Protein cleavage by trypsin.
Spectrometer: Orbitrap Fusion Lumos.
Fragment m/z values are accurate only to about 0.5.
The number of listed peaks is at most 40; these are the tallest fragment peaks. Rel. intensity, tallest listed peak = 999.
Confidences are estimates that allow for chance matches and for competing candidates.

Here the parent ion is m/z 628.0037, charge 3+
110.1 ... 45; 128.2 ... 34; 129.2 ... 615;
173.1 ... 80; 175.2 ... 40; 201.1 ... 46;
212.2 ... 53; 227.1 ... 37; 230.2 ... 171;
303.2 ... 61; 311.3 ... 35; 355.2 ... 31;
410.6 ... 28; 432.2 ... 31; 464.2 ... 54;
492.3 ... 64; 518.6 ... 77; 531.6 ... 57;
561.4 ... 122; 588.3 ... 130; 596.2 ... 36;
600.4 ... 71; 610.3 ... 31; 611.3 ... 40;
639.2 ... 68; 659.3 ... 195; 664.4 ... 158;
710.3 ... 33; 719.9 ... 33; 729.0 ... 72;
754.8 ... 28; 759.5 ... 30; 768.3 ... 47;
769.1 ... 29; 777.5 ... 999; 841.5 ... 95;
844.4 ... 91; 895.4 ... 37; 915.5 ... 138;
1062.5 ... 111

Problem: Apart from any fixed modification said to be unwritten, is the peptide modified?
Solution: Yes, namely carbamidomethylation on K11.

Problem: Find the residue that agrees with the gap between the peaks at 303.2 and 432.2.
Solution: Gap: 129.0 | Match: glutamate (E) | Residue mass: 129.0

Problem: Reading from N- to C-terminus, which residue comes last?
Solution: R, that is, arginine.

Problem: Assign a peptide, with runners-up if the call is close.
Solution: VTKPEAGHFAK[Carbamidomethyl]AGVEAGR - good

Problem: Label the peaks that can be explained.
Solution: 175.2 y1, 303.2 y3, 432.2 y4, 588.3 y6, 659.3 y7, 844.4 y8, 915.5 y9, 1062.5 y10, 600.4 y11++, 664.4 y13++, 729.0 y14++, 777.5 y15++, 841.5 y16++, 561.4 y16+++, 201.1 b2, 410.6 b8++, 719.9 y14-H2O++, 768.3 y15-H2O++, 311.3 b3-H2O, 173.1 a2, 110.1 Imm-H